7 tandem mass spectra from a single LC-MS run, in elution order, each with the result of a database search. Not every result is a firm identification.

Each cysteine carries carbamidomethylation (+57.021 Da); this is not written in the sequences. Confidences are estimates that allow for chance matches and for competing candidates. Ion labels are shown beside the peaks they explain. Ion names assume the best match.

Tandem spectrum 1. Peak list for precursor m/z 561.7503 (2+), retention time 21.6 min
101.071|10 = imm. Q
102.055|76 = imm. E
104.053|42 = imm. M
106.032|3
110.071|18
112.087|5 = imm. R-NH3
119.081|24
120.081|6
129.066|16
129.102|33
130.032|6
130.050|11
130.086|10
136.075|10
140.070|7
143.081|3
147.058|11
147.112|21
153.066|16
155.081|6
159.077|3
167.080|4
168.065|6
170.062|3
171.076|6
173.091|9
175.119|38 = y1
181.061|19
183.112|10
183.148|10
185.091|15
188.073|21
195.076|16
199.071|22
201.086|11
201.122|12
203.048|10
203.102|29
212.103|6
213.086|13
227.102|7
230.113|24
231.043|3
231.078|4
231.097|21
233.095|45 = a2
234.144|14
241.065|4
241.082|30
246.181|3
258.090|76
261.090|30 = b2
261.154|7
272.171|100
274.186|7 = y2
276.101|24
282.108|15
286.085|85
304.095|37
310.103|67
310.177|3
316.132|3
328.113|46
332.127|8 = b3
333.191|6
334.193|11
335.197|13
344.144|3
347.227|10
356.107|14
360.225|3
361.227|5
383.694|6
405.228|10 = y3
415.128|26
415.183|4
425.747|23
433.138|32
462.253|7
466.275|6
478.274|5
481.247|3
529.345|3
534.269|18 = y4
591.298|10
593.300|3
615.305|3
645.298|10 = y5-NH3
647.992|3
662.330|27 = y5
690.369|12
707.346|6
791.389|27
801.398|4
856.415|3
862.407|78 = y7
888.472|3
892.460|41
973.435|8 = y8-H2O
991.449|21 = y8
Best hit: MEAEQEMVR (high, 99%)
Modified residues: none

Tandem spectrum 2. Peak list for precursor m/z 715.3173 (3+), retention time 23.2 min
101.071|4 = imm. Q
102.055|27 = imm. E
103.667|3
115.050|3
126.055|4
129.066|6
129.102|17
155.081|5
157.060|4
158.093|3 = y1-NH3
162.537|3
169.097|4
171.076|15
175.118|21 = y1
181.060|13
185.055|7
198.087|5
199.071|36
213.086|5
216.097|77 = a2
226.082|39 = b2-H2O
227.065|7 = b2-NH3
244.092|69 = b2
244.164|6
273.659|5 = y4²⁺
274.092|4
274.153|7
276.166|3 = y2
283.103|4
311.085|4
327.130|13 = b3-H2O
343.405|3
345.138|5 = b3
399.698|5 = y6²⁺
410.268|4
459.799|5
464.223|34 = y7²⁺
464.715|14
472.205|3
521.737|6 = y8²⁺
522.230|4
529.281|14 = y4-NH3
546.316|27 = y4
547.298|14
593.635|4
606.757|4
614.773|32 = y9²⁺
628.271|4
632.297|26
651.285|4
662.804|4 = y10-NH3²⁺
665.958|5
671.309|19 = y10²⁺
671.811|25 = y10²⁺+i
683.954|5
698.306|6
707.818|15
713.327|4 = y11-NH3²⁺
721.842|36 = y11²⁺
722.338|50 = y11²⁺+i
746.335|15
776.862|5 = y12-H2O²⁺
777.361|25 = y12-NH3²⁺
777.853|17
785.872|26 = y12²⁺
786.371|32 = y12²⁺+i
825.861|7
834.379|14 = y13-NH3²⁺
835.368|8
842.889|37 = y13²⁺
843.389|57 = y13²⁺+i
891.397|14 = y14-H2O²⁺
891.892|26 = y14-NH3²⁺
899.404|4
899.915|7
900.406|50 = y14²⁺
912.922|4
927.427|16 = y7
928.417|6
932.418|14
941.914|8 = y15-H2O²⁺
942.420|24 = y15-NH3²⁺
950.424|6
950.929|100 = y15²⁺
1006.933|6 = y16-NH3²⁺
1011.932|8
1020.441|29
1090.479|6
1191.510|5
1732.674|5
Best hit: NETN[Deamidated]NQTIWDEHDNRTR (low, 60%); or NETNN[Deamidated]QTIWDEHDNRTR (very low, 25%); or NETNNQ[Deamidated]TIWDEHDNRTR (very low, 10%)
The peaks do not settle the modification site.

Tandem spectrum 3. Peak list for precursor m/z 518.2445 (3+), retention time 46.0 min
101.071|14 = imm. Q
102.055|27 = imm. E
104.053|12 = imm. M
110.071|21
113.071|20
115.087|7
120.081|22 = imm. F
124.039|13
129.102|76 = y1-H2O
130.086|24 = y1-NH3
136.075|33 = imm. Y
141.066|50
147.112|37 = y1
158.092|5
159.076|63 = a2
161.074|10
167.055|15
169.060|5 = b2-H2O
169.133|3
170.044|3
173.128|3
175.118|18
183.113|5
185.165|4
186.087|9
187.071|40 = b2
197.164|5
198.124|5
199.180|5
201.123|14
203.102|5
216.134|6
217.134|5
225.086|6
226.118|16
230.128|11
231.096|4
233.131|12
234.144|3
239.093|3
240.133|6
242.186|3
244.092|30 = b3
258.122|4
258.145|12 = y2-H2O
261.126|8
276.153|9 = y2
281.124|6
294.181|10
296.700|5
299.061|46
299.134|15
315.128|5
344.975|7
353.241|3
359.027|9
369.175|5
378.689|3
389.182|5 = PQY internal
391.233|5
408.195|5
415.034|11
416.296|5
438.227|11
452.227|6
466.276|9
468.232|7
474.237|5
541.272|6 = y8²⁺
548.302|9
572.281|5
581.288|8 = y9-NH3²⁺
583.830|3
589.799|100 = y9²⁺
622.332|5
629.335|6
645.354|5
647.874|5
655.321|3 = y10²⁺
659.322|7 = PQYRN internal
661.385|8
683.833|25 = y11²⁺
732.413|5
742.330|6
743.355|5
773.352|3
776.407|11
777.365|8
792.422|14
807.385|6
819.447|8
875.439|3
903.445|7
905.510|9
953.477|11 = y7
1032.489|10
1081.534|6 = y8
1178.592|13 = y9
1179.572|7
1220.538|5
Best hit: GEGMPQYRNPFEK (high, 99%)
Modified residues: none

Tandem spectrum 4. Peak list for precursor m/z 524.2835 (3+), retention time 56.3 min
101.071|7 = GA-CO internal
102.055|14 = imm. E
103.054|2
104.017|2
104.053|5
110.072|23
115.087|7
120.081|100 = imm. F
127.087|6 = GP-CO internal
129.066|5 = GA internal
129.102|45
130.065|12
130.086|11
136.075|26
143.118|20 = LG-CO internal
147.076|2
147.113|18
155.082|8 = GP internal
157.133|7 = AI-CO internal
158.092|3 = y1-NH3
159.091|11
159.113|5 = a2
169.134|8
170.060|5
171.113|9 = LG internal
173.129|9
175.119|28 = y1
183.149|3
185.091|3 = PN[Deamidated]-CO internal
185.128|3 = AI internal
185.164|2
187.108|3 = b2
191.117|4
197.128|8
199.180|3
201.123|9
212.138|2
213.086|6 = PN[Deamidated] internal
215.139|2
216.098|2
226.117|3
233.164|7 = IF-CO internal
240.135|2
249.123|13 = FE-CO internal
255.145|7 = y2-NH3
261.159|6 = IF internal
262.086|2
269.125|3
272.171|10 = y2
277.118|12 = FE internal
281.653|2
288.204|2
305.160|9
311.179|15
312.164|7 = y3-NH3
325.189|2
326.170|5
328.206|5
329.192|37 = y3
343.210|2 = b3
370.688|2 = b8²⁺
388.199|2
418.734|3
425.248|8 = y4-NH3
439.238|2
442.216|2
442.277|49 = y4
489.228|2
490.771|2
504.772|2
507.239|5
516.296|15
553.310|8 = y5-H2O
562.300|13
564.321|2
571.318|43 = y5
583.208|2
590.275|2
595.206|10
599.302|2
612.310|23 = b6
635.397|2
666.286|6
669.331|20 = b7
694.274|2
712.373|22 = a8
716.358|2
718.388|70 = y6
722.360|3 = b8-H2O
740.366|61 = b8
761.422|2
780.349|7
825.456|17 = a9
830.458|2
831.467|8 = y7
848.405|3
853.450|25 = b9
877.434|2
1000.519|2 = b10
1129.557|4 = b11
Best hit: SVRGPN[Deamidated]GAIFELGPR (high, 99%)
Modified residues: deamidation on N6

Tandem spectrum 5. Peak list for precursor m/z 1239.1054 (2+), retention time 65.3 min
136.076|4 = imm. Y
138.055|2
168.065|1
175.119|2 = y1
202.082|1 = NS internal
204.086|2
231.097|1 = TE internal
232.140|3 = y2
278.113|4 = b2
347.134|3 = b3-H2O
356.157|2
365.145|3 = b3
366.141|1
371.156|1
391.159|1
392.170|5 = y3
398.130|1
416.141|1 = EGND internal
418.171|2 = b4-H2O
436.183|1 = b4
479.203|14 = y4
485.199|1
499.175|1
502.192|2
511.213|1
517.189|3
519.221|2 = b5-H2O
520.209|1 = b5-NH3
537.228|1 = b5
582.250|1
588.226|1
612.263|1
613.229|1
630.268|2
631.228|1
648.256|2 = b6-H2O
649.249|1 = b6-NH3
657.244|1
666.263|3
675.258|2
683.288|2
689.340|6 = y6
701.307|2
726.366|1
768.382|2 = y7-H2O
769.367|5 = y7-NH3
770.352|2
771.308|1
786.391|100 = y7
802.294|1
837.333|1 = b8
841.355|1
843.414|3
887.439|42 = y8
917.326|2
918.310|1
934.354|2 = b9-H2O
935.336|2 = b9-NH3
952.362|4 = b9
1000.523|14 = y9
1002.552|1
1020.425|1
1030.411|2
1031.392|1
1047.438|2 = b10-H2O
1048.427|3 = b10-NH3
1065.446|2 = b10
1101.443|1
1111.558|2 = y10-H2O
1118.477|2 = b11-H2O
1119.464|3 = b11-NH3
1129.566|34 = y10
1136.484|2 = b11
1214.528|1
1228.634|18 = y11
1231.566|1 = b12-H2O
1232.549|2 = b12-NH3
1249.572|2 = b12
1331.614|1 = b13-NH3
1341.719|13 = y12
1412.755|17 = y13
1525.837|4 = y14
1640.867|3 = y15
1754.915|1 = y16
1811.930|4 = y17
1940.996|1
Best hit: YNSATEGNDIALVEITPPISCGR (high, 99%)
Modified residues: only the fixed ones

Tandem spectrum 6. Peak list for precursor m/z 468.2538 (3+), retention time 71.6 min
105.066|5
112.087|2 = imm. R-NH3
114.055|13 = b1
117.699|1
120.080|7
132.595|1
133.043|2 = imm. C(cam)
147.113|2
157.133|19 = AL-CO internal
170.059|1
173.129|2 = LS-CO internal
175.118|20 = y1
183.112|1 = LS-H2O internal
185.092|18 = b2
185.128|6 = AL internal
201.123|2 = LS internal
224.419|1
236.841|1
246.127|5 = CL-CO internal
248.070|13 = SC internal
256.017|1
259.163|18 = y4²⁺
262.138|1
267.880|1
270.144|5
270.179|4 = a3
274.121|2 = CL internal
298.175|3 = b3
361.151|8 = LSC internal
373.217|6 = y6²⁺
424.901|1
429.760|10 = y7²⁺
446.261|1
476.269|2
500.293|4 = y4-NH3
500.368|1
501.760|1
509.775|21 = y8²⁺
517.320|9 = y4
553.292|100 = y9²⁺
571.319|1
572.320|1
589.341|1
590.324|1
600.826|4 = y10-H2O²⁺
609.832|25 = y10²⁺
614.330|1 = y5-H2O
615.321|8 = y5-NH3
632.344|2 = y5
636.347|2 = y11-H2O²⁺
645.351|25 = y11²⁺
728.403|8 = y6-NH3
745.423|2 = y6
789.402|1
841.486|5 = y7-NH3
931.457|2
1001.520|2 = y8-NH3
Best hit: [Acetyl]-AALSCLLDSVRR (high, 99%)
Modified residues: acetylation on the N-terminus

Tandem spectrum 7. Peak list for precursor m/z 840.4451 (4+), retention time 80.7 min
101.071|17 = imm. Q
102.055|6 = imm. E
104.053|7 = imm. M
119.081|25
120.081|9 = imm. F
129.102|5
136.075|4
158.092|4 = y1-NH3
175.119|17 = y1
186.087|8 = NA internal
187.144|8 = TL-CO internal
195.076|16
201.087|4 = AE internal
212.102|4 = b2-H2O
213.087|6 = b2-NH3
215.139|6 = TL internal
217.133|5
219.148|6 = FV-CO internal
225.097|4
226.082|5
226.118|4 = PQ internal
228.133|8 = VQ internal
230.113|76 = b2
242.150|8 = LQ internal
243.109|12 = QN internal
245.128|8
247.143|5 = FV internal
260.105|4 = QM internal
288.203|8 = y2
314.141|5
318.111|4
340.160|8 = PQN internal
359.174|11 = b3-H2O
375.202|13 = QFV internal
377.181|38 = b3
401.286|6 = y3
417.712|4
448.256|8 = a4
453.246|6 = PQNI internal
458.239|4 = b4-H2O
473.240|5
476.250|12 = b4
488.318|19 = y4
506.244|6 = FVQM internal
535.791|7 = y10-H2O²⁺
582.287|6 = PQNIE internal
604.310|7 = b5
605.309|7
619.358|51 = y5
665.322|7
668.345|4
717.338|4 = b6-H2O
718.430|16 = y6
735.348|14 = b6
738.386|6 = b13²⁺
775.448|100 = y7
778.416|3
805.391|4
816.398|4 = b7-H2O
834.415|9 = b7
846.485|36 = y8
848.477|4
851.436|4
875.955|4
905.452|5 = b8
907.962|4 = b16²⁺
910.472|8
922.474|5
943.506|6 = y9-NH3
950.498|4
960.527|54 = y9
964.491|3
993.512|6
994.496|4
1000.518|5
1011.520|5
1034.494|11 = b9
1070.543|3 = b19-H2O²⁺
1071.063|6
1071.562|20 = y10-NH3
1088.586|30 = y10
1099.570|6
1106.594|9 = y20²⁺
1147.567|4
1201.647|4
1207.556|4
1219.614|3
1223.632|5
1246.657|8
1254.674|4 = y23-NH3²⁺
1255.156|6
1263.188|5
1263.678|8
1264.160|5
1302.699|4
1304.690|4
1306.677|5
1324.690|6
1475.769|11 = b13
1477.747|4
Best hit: TQFVQMVAELATRPQNIETLQNAGVMSLLR (high, 99%)
Modified residues: none

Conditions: The sample material stems from Homo sapiens. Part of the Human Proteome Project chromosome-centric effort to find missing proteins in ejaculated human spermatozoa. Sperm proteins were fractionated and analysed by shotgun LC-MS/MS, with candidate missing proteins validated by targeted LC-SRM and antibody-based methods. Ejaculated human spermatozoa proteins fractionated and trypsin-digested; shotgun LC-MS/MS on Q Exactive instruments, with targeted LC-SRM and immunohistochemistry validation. The sample: material: ejaculated spermatozoa. The digesting enzyme was trypsin. Fragmentation | HCD.